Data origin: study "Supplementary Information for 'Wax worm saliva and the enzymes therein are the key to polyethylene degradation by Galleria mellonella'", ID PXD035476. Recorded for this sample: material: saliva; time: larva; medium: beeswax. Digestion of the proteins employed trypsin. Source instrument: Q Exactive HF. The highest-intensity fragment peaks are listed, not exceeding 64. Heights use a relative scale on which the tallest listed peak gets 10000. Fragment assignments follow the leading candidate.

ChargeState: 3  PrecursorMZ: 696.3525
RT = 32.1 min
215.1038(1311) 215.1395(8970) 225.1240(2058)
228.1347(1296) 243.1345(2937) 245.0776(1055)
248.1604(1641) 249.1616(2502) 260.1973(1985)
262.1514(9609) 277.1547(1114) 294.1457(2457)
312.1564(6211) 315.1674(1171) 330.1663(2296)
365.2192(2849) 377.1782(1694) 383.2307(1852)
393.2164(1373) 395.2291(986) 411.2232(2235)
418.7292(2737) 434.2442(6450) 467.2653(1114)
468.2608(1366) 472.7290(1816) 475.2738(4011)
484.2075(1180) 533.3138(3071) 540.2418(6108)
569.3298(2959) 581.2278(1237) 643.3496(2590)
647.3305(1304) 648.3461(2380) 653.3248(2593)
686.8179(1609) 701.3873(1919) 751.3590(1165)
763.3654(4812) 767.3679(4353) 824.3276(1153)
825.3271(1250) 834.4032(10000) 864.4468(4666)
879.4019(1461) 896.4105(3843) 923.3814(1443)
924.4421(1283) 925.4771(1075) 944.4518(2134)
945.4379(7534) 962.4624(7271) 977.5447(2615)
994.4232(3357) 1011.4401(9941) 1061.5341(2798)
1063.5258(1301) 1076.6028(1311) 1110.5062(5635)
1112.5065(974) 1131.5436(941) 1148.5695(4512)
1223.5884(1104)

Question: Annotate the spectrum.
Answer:
m/z 262.1514: y2 +SR
m/z 377.1782: y3 +D
m/z 540.2418: y4 +Y
m/z 653.3248: y5 +I
m/z 767.3679: y6 +N
m/z 896.4105: y7 +E
m/z 1011.4401: y8 +D
m/z 1110.5062: y9 +V
m/z 1223.5884: y10 +I
m/z 701.3873: b6
m/z 864.4468: b7 +Y
m/z 1076.6028: b9 +IV
m/z 228.1347: b4-H2O^2

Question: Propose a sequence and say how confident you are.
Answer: KTDKDIYIVDENIYDSR
Estimated probability: 99%